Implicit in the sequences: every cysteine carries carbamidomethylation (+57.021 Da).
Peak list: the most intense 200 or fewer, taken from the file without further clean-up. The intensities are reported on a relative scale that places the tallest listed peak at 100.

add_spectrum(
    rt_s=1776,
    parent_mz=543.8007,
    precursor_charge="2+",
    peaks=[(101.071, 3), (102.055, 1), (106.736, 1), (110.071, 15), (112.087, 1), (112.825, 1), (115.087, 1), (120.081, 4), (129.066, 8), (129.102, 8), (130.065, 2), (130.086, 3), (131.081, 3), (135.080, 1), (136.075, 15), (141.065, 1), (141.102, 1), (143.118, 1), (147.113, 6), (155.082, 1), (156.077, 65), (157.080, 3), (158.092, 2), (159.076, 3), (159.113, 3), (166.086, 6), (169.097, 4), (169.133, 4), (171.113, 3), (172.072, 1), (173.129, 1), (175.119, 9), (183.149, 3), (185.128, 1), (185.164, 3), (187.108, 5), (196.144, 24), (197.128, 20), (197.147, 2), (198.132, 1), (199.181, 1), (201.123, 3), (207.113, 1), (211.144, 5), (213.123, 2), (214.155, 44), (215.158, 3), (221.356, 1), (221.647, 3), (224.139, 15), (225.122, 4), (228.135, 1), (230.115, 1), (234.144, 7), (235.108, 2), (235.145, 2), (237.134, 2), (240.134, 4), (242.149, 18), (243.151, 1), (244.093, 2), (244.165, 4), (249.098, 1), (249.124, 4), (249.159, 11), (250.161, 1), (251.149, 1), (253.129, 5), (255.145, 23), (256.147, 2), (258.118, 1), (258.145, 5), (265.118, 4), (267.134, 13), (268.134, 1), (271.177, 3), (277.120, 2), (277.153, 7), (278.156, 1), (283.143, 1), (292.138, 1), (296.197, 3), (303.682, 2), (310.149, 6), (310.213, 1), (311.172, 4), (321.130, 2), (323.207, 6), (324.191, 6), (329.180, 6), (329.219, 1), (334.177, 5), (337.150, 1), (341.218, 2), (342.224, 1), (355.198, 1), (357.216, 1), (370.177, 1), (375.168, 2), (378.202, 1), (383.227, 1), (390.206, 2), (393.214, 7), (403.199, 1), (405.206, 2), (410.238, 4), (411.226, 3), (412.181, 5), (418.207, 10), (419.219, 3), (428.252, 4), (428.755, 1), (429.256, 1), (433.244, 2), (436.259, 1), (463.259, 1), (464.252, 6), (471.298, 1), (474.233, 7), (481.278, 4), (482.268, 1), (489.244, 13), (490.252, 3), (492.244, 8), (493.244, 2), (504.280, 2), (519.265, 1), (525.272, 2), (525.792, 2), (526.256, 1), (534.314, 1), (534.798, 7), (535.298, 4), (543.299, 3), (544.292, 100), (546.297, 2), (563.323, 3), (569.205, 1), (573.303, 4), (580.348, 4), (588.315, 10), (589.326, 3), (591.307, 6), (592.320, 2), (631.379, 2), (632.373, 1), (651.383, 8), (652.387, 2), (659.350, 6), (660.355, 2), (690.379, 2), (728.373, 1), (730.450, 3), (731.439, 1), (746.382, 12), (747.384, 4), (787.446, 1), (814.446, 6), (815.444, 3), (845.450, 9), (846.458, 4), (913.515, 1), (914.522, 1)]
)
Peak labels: 156.08 (y1+ +H), 255.15 (y2+ +V), 418.21 (y3+ +Y), 489.24 (y4+ +A), 588.32 (y5+ +V), 659.35 (y6+ +A), 746.38 (y7+ +S), 845.45 (y8+ +V), 242.15 (b2+ +QI), 341.22 (b3+ +V), 428.25 (b4+ +S), 237.13 (y2-H2O+), 728.37 (y7-H2O+), 224.14 (b2-H2O+), 225.12 (b2-NH3+), 323.21 (b3-H2O+), 324.19 (b3-NH3+), 410.24 (b4-H2O+), 411.23 (b4-NH3+), 481.28 (b5-H2O+), 580.35 (b6-H2O+), 651.38 (b7-H2O+), 814.45 (b8-H2O+), 913.52 (b9-H2O+), 101.07 (a1+), 214.16 (a2+), 534.80 (prec-H2O++), 131.08 (internal-SA-CO), 141.07 (internal-SA-H2O), 143.12 (internal-AV-CO), 159.08 (internal-SA), 159.11 (internal-VS-CO), 169.10 (internal-VS-H2O), 171.11 (internal-AV), 187.11 (internal-VS), 207.11 (internal-AY-CO), 235.11 (internal-AY), 240.13 (internal-VSA-H2O), 258.15 (internal-VSA), 329.18 (internal-SAVA), 334.18 (internal-VAY), 357.22 (internal-VSAV), 433.24 (internal-VAYV), 110.07 (imm(H)), 136.08 (imm(Y)), 157.08 (y1+ isotope), 215.16 (a2+ isotope), 243.15 (b2+ isotope), 256.15 (y2+ isotope), 342.22 (b3+ isotope), 429.26 (b4+ isotope), 490.25 (y4+ isotope), 535.30 (prec-H2O++ isotope), 652.39 (b7-H2O+ isotope), 660.36 (y6+ isotope), 747.38 (y7+ isotope), 815.44 (b8-H2O+ isotope), 846.46 (y8+ isotope), 914.52 (b9-H2O+ isotope)
Best hit: QIVSAVAYVH (99%)
PTMs: none
Theoretical neutral mass: 1085.5869 Da
Share of listed intensity explained: 49%
From protein: Maternal embryonic leucine zipper kinase (MELK, Q14680)
Taxon: Homo sapiens

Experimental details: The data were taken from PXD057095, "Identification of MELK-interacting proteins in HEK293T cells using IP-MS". The biological material was derived from Homo sapiens. Sample conditions: strain: HEK293T; material: cell lysate; extract: anti-FLAG immunoprecipitate, 3×FLAG peptide eluate; time: 48 h after transfection. The protein sample was treated with trypsin for digestion. Acquired on Q Exactive HF with HCD.